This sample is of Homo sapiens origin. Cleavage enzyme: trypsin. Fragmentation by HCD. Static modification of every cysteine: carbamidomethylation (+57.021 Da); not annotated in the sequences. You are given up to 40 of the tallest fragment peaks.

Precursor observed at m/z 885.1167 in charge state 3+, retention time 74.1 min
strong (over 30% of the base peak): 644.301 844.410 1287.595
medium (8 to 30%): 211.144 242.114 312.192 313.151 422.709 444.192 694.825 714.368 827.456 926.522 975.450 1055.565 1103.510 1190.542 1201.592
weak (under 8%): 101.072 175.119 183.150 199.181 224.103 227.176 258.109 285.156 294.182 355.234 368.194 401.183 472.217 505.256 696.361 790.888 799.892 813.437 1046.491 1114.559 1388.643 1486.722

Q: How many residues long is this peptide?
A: The peptide is 24 residues long.

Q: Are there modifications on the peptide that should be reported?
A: None.

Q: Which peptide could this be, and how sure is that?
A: {"LLQETELVEPLTPSGAMPNQAQMR": "firm, 99%"}

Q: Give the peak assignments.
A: {"y1 +R": 175.119, "y4 +AQM": 505.256, "y7 +PNQ": 844.410, "y7++": 422.709, "y8 +M": 975.450, "y9 +A": 1046.491, "y10 +G": 1103.510, "y11 +S": 1190.542, "y12 +P": 1287.595, "y12++": 644.301, "y13 +T": 1388.643, "y13++": 694.825, "y15++ +PL": 799.892, "b2 +LL": 227.176, "b3 +Q": 355.234, "b6 +ETE": 714.368, "b7 +L": 827.456, "b8 +V": 926.522, "b9 +E": 1055.565, "y15-H2O++": 790.888, "b6-H2O": 696.361, "a2": 199.181, "internal PL-CO": 183.150, "internal PL": 211.144, "internal PSG-H2O": 224.103, "internal PSG": 242.114, "internal QE": 258.109, "internal PLT-H2O": 294.182, "internal PLT": 312.192, "internal PSGA": 313.151, "internal PSGAM": 444.192, "imm. Q": 101.072}

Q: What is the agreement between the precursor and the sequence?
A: Calculation gives m/z 885.1157, hence an error of +1.2 ppm.